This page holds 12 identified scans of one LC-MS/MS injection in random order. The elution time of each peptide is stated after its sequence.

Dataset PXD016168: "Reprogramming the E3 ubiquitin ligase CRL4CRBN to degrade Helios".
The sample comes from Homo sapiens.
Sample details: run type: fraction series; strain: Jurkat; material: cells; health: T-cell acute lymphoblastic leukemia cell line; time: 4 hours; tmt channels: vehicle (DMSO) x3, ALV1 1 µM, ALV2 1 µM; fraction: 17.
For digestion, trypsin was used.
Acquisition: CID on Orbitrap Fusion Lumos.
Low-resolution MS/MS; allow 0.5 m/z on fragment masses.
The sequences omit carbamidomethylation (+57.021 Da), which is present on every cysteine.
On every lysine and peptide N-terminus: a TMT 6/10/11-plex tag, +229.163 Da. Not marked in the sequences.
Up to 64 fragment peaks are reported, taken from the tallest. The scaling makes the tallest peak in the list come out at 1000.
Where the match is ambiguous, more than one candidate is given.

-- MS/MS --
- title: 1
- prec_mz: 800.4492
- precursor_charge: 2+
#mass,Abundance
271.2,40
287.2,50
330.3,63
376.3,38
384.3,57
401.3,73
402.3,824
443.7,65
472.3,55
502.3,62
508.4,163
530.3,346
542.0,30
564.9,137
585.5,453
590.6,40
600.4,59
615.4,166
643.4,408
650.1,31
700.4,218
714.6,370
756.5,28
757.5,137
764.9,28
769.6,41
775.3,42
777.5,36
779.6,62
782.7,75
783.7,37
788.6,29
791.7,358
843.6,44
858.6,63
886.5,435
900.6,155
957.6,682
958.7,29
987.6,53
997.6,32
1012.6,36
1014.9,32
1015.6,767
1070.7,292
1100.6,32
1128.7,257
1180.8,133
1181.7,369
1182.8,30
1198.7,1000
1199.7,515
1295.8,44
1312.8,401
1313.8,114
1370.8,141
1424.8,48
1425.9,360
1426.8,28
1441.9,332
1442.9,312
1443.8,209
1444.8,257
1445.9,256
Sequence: GDQLGGEELALLR
Confidence: confident, 99%
Peak labels: {"401.3": "y3", "472.3": "y4", "585.5": "y5", "714.6": "y6", "843.6": "y7", "900.6": "y8", "957.6": "y9", "1070.7": "y10", "1198.7": "y11", "1313.8": "y12", "287.2": "b1", "402.3": "b2", "530.3": "b3", "643.4": "b4", "700.4": "b5", "757.5": "b6", "886.5": "b7", "1015.6": "b8", "1128.7": "b9", "1312.8": "b11", "1425.9": "b12", "271.2": "y2-NH3", "1180.8": "y11-H2O", "384.3": "b2-H2O", "997.6": "b8-H2O", "502.3": "a3", "615.4": "a4", "858.6": "a7", "987.6": "a8", "1100.6": "a9", "1181.7": "b10-H2O or y11-NH3", "791.7": "p-H2O 2+", "958.7": "y9 isotope", "1426.8": "b12 isotope"}
tR = 130.9 min

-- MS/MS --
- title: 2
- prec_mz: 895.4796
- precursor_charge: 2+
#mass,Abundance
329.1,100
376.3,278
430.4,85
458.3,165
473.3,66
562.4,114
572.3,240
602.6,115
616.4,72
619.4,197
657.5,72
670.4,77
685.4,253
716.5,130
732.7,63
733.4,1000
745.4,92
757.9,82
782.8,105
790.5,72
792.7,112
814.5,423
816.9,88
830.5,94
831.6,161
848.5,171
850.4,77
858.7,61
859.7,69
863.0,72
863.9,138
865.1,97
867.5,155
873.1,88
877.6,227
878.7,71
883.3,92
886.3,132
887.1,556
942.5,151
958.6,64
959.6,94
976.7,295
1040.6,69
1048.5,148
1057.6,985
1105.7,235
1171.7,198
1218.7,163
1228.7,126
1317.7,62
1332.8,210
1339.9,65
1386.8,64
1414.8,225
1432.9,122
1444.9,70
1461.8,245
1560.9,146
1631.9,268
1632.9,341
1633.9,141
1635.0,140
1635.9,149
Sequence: VENLEQDNGWK
Confidence: confident, 99%
Peak labels: {"376.3": "y1", "562.4": "y2", "619.4": "y3", "733.4": "y4", "848.5": "y5", "976.7": "y6", "1105.7": "y7", "1218.7": "y8", "1332.8": "y9", "1461.8": "y10", "458.3": "b2", "572.3": "b3", "685.4": "b4", "814.5": "b5", "942.5": "b6", "1057.6": "b7", "1171.7": "b8", "1228.7": "b9", "1414.8": "b10", "716.5": "y4-NH3", "830.5": "y5-H2O", "831.6": "y5-NH3", "958.6": "y6-H2O", "959.6": "y6-NH3", "1040.6": "b7-NH3", "430.4": "a2", "657.5": "a4", "1386.8": "a10", "886.3": "p-H2O 2+"}
tR = 88.6 min

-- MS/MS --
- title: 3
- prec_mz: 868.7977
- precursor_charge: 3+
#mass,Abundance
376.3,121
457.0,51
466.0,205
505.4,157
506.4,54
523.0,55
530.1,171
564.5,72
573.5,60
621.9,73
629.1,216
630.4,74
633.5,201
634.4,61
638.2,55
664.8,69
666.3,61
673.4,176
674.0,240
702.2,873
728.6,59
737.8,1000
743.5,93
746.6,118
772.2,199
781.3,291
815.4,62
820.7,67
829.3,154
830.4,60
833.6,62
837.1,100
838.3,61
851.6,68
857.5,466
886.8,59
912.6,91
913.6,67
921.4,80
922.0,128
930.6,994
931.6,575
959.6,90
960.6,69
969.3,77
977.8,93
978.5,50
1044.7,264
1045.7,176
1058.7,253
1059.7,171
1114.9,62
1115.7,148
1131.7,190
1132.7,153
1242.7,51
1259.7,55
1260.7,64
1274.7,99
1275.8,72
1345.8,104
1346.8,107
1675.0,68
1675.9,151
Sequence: IEASLSEVSEAGASNPSLQEK
Confidence: confident, 99%
Peak labels: {"376.3": "y1", "505.4": "y2", "633.5": "y3", "746.6": "y4", "833.6": "y5", "930.6": "y6", "466.0": "y6 2+", "1044.7": "y7", "523.0": "y7 2+", "1131.7": "y8", "1259.7": "y10", "743.5": "b5", "959.6": "b7", "1058.7": "b8", "530.1": "b8 2+", "1274.7": "b10", "1345.8": "b11", "673.4": "b11 2+", "702.2": "b12 2+", "737.8": "b13 2+", "781.3": "b14 2+", "1675.0": "b15", "912.6": "y6-H2O", "1242.7": "y10-NH3", "629.1": "b10-H2O 2+", "772.2": "b14-H2O 2+", "977.8": "b18-H2O 2+", "506.4": "y2 isotope", "634.4": "y3 isotope", "960.6": "b7 isotope", "1045.7": "y7 isotope", "1059.7": "b8 isotope", "1132.7": "y8 isotope", "1275.8": "b10 isotope", "1346.8": "b11 isotope"}
tR = 131.5 min

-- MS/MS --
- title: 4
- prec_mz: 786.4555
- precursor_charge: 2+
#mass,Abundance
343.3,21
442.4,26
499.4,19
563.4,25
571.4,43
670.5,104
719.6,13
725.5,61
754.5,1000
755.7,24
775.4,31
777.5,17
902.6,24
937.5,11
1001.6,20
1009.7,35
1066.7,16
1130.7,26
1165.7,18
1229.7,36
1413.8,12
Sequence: LVEVIPEGAM[Oxidation]LR
Confidence: confident, 99%
Peak labels: {"563.4": "y5", "902.6": "y8", "1001.6": "y9", "1130.7": "y10", "1229.7": "y11", "343.3": "b1", "442.4": "b2", "571.4": "b3", "670.5": "b4", "1009.7": "b7", "1066.7": "b8"}
tR = 136.5 min

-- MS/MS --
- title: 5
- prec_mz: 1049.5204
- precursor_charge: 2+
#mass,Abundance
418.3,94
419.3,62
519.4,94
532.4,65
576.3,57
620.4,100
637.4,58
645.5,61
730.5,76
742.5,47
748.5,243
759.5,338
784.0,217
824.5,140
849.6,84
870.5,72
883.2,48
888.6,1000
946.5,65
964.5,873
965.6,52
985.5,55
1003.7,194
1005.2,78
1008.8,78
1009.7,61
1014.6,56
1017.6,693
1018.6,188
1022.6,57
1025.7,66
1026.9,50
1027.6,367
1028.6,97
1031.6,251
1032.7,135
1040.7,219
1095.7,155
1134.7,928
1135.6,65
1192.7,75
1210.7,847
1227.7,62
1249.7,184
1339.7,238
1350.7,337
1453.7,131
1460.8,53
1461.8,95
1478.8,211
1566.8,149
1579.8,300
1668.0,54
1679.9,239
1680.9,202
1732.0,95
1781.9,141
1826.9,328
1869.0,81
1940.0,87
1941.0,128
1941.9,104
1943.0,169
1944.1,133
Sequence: STTTQTDMDENILFPR
Confidence: confident, 99%
Peak labels: {"419.3": "y3", "532.4": "y4", "645.5": "y5", "759.5": "y6", "888.6": "y7", "1003.7": "y8", "1134.7": "y9", "1249.7": "y10", "1350.7": "y11", "1478.8": "y12", "1579.8": "y13", "1680.9": "y14", "1781.9": "y15", "418.3": "b2", "519.4": "b3", "620.4": "b4", "748.5": "b5", "849.6": "b6", "964.5": "b7", "1095.7": "b8", "1210.7": "b9", "1339.7": "b10", "1453.7": "b11", "1566.8": "b12", "1679.9": "b13", "1826.9": "b14", "742.5": "y6-NH3", "870.5": "y7-H2O", "985.5": "y8-H2O", "1460.8": "y12-H2O", "1461.8": "y12-NH3", "730.5": "b5-H2O", "946.5": "b7-H2O", "1192.7": "b9-H2O", "1040.7": "p-H2O 2+", "965.6": "b7 isotope", "1135.6": "y9 isotope"}
tR = 118.8 min

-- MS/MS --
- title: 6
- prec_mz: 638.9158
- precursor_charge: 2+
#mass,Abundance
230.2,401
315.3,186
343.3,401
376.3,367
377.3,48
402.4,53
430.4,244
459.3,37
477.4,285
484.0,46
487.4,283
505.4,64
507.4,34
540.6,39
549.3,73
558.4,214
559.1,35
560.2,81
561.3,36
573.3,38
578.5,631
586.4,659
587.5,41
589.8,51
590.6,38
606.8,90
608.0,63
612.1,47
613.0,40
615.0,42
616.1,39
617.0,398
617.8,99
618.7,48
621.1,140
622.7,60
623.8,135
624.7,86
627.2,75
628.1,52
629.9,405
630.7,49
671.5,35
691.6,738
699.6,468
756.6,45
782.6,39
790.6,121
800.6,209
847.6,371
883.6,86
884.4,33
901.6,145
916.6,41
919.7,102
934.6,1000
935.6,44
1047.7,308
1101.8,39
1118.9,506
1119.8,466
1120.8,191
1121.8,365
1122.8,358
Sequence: LSGVITTK
Confidence: confident, 99%
Peak labels: {"376.3": "y1", "477.4": "y2", "578.5": "y3", "691.6": "y4", "790.6": "y5", "847.6": "y6", "934.6": "y7", "343.3": "b1", "430.4": "b2", "487.4": "b3", "586.4": "b4", "699.6": "b5", "800.6": "b6", "901.6": "b7", "916.6": "y7-H2O", "782.6": "b6-H2O", "883.6": "b7-H2O", "315.3": "a1", "402.4": "a2", "558.4": "a4", "629.9": "p-H2O 2+", "377.3": "y1 isotope", "587.5": "b4 isotope", "884.4": "b7-H2O isotope", "935.6": "y7 isotope"}
tR = 80.9 min

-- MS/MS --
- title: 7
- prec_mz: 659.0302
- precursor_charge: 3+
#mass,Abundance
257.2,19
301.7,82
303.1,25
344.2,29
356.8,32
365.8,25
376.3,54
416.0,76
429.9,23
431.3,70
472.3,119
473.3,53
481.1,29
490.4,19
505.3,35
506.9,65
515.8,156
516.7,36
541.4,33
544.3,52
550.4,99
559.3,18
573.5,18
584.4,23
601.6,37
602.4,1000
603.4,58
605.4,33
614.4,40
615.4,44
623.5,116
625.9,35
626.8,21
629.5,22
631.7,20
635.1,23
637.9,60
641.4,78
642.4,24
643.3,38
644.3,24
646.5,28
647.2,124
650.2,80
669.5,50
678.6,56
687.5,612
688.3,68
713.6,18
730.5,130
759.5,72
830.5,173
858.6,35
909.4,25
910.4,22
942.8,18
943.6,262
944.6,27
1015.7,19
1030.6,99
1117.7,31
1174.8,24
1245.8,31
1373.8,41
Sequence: SEELAALSSQQPEK
Confidence: confident, 99%
Peak labels: {"376.3": "y1", "505.3": "y2", "602.4": "y3", "301.7": "y3 2+", "730.5": "y4", "365.8": "y4 2+", "858.6": "y5", "429.9": "y5 2+", "759.5": "b5", "830.5": "b6", "943.6": "b7", "472.3": "b7 2+", "1030.6": "b8", "515.8": "b8 2+", "1117.7": "b9", "1245.8": "b10", "623.5": "b10 2+", "1373.8": "b11", "687.5": "b11 2+", "584.4": "y3-H2O", "506.9": "b8-H2O 2+", "550.4": "b9-H2O 2+", "614.4": "b10-H2O 2+", "603.4": "y3 isotope", "944.6": "b7 isotope"}
tR = 80.6 min

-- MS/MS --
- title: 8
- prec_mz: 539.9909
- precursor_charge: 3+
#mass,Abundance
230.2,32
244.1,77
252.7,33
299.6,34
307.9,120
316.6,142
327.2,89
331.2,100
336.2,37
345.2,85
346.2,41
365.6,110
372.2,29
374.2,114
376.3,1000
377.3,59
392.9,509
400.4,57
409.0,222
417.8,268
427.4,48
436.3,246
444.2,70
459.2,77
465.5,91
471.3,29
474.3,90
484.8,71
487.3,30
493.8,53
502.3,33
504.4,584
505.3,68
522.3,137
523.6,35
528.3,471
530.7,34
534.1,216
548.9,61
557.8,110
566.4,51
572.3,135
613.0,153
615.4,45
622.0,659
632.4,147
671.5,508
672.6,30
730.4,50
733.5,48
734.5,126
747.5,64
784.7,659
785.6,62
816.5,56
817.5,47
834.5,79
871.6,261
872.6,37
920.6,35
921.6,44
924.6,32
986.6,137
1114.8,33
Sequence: QLTVLSDQQK
Confidence: confident, 99%
Peak labels: {"376.3": "y1", "504.4": "y2", "252.7": "y2 2+", "632.4": "y3", "747.5": "y4", "374.2": "y4 2+", "834.5": "y5", "417.8": "y5 2+", "474.3": "y6 2+", "471.3": "b2", "572.3": "b3", "671.5": "b4", "784.7": "b5", "392.9": "b5 2+", "871.6": "b6", "436.3": "b6 2+", "986.6": "b7", "493.8": "b7 2+", "1114.8": "b8", "557.8": "b8 2+", "622.0": "b9 2+", "487.3": "y2-NH3", "615.4": "y3-NH3", "730.4": "y4-NH3", "816.5": "y5-H2O", "409.0": "y5-H2O 2+", "465.5": "y6-H2O 2+", "427.4": "b6-H2O 2+", "484.8": "b7-H2O 2+", "548.9": "b8-H2O 2+", "613.0": "b9-H2O 2+", "534.1": "p-H2O 3+", "377.3": "y1 isotope", "505.3": "y2 isotope", "672.6": "b4 isotope", "785.6": "b5 isotope", "872.6": "b6 isotope"}
tR = 68.5 min

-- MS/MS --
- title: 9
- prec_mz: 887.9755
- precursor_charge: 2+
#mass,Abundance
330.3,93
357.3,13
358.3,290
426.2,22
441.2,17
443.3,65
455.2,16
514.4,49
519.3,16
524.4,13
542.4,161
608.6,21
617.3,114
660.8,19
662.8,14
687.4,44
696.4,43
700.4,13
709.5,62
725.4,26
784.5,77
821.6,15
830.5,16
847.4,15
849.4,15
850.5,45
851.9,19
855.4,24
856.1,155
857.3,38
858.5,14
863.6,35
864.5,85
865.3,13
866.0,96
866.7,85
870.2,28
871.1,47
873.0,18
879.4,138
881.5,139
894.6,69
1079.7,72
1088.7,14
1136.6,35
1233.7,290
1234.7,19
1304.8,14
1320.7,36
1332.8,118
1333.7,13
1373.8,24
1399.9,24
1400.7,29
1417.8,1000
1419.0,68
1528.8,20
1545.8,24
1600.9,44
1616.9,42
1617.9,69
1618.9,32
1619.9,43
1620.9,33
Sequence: QPSPGPTPPPFPGNR
Confidence: confident, 99%
Peak labels: {"443.3": "y4", "687.4": "y6", "784.5": "y7", "881.5": "y8", "1079.7": "y10", "1136.6": "y11", "1233.7": "y12", "617.3": "y12 2+", "1320.7": "y13", "1417.8": "y14", "709.5": "y14 2+", "358.3": "b1", "542.4": "b3", "696.4": "b5", "894.6": "b7", "1088.7": "b9", "1332.8": "b11", "1600.9": "b14", "426.2": "y4-NH3", "863.6": "y8-H2O", "864.5": "y8-NH3", "1399.9": "y14-H2O", "1400.7": "y14-NH3", "524.4": "b3-H2O", "330.3": "a1", "514.4": "a3", "866.7": "a7", "865.3": "y8-NH3 isotope", "1234.7": "y12 isotope", "1333.7": "b11 isotope", "1419.0": "y14 isotope"}
tR = 59.0 min

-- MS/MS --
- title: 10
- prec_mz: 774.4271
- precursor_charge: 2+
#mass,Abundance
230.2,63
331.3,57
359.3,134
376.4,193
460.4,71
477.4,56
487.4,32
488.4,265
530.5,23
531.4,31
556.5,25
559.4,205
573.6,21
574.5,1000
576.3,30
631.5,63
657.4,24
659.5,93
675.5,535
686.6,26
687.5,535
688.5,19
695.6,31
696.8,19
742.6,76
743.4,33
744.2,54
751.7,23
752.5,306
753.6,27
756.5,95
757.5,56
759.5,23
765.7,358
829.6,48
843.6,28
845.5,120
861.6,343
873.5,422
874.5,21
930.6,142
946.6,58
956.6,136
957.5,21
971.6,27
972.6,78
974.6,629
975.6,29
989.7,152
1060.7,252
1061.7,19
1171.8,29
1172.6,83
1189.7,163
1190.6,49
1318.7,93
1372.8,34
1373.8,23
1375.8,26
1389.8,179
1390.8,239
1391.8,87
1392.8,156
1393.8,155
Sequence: EEAQWTPTK
Confidence: confident, 99%
Peak labels: {"376.4": "y1", "477.4": "y2", "574.5": "y3", "675.5": "y4", "861.6": "y5", "989.7": "y6", "1060.7": "y7", "1189.7": "y8", "359.3": "b1", "488.4": "b2", "559.4": "b3", "687.5": "b4", "873.5": "b5", "974.6": "b6", "1172.6": "b8", "556.5": "y3-H2O", "657.4": "y4-H2O", "843.6": "y5-H2O", "971.6": "y6-H2O", "972.6": "y6-NH3", "1171.8": "y8-H2O", "956.6": "b6-H2O", "331.3": "a1", "531.4": "a3", "659.5": "a4", "845.5": "a5", "946.6": "a6", "765.7": "p-H2O 2+", "688.5": "b4 isotope", "874.5": "b5 isotope", "975.6": "b6 isotope", "1061.7": "y7 isotope", "1190.6": "y8 isotope"}
tR = 52.9 min

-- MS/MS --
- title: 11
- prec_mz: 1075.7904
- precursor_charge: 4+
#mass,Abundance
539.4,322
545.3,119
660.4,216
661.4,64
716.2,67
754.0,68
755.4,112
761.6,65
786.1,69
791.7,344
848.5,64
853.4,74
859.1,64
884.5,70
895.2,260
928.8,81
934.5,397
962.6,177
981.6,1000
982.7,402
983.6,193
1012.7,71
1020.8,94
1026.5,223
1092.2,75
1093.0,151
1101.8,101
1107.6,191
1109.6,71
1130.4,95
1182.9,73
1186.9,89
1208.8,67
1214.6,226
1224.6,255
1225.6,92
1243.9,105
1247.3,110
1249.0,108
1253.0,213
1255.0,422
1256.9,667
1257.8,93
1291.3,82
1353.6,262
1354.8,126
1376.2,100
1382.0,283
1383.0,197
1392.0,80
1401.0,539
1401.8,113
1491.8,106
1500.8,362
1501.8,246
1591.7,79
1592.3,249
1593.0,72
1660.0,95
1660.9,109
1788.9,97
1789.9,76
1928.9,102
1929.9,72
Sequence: SIDDTSNFDEFPESDILKPTVATSNHPETDYK
Confidence: confident, 99%
Peak labels: {"539.4": "y2", "755.4": "y4", "884.5": "y5", "981.6": "y6", "1491.8": "y11", "1788.9": "y14", "895.2": "y14 2+", "1130.4": "y16 2+", "754.0": "y16 3+", "1186.9": "y17 2+", "791.7": "y17 3+", "859.1": "y19 3+", "1401.0": "y21 2+", "934.5": "y21 3+", "1026.5": "y23 3+", "1253.0": "y29 3+", "1291.3": "y30 3+", "545.3": "b3", "660.4": "b4", "761.6": "b5", "848.5": "b6", "962.6": "b7", "1109.6": "b8", "1224.6": "b9", "1353.6": "b10", "1500.8": "b11", "1928.9": "b15", "1256.9": "b18 2+", "1591.7": "b25 2+", "1182.9": "b28 3+", "1255.0": "b30 3+", "1392.0": "y21-H2O 2+", "1012.7": "b16-H2O 2+", "1107.6": "b26 3+ or y25-H2O 3+", "1214.6": "y8-H2O or y28 3+", "661.4": "b4 isotope", "982.7": "y6 isotope", "1225.6": "b9 isotope", "1354.8": "b10 isotope", "1501.8": "b11 isotope", "1789.9": "y14 isotope", "1929.9": "b15 isotope"}
tR = 154.5 min

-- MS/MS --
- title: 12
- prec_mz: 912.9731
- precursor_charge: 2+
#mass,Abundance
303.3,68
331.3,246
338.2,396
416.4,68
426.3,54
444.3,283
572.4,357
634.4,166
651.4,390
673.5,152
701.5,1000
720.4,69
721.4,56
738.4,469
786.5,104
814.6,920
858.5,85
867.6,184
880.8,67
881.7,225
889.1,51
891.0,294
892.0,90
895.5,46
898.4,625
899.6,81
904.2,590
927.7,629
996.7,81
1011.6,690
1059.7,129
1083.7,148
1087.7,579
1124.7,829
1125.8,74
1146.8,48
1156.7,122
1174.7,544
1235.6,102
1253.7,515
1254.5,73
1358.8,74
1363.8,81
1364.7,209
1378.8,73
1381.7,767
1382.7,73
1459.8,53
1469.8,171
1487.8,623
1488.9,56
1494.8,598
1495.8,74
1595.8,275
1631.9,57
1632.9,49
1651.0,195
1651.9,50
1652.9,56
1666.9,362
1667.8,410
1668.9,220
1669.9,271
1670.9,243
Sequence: TIQELLCSPSEYR
Confidence: confident, 99%
Peak labels: {"338.2": "y2", "651.4": "y5", "738.4": "y6", "898.4": "y7", "1011.6": "y8", "1124.7": "y9", "1253.7": "y10", "1381.7": "y11", "1494.8": "y12", "331.3": "b1", "444.3": "b2", "572.4": "b3", "701.5": "b4", "814.6": "b5", "927.7": "b6", "1087.7": "b7", "1174.7": "b8", "1358.8": "b10", "1487.8": "b11", "1651.0": "b12", "634.4": "y5-NH3", "720.4": "y6-H2O", "1235.6": "y10-H2O", "1363.8": "y11-H2O", "1364.7": "y11-NH3", "426.3": "b2-H2O", "1156.7": "b8-H2O", "1469.8": "b11-H2O", "303.3": "a1", "416.4": "a2", "673.5": "a4", "786.5": "a5", "1059.7": "a7", "1146.8": "a8", "1459.8": "a11", "904.2": "p-H2O 2+", "899.6": "y7 isotope", "1125.8": "y9 isotope", "1382.7": "y11 isotope", "1488.9": "b11 isotope", "1495.8": "y12 isotope", "1651.9": "b12 isotope"}
tR = 135.7 min